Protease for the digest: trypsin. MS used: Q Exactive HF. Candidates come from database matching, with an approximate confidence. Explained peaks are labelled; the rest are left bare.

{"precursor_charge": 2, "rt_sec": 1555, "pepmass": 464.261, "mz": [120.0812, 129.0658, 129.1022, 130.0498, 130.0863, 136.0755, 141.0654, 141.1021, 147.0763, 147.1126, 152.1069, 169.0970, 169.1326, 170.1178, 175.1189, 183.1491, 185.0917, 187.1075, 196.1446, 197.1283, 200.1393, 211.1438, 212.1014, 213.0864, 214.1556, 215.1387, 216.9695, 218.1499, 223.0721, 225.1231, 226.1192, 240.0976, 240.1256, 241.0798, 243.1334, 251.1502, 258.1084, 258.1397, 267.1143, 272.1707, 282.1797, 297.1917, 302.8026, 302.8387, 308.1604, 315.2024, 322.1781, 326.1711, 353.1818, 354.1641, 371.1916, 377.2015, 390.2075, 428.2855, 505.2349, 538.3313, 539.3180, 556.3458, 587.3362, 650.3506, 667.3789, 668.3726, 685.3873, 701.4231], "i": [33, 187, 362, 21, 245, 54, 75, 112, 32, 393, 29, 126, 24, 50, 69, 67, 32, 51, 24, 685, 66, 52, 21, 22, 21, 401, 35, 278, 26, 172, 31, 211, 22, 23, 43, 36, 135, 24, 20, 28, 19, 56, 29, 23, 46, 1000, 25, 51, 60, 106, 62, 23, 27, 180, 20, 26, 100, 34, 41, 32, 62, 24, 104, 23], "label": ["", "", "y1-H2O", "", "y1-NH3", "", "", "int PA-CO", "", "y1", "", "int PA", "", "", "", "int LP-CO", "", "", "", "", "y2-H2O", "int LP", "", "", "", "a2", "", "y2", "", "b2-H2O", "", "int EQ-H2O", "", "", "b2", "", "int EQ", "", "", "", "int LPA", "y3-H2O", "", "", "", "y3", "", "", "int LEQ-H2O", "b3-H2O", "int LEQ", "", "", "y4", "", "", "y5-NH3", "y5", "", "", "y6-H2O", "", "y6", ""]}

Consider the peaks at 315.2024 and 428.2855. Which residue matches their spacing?
Here the gap is 113.0831, a match for leucine or isoleucine (L/I) with its residue mass of 113.0841.

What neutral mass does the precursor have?
With 1.00728 as the proton mass, (m/z − 1.00728) × 2 = 926.507 Da.

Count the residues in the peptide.
It has 8 residues.

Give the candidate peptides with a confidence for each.
ELEQLPAK
Confidence: 99%